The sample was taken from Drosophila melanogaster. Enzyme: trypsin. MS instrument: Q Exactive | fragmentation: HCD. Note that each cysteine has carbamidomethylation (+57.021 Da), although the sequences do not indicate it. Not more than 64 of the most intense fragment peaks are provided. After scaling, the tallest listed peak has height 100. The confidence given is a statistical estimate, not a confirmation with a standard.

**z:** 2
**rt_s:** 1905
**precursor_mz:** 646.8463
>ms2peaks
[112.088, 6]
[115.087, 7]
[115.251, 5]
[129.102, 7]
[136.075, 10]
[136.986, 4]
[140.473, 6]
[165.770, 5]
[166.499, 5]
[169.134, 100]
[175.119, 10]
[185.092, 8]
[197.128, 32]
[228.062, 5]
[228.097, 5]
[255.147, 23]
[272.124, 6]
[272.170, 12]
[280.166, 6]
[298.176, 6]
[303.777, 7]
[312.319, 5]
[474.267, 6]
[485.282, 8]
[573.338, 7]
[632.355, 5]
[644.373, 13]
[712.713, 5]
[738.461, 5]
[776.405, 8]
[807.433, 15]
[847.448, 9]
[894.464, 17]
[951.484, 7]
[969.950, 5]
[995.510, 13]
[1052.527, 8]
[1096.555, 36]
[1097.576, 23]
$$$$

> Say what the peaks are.
  175.119 y1
  272.170 y2
  474.267 y4
  573.338 y5
  644.373 y6
  807.433 y7
  894.464 y8
  995.510 y9
  1096.555 y10
  197.128 b2
  298.176 b3
  255.147 y2-NH3
  280.166 b3-H2O
  169.134 a2
  112.088 immonium R-NH3
  136.075 immonium Y

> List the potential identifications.
PVTTSYAVTTPR
Conf.: confident, 99%
Alternative assignments: none found

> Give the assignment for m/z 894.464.
The m/z 894.464 peak is y8, meaning the last 8 residues (SYAVTTPR), charge 1+.

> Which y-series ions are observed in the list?
y1, y2, y4, y5, y6, y7, y8, y9 and y10.

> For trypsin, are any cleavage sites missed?
No missed cleavages.

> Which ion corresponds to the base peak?
m/z 169.134 is identified as a2, representing the first 2 residues (PV), charge 1+, minus CO.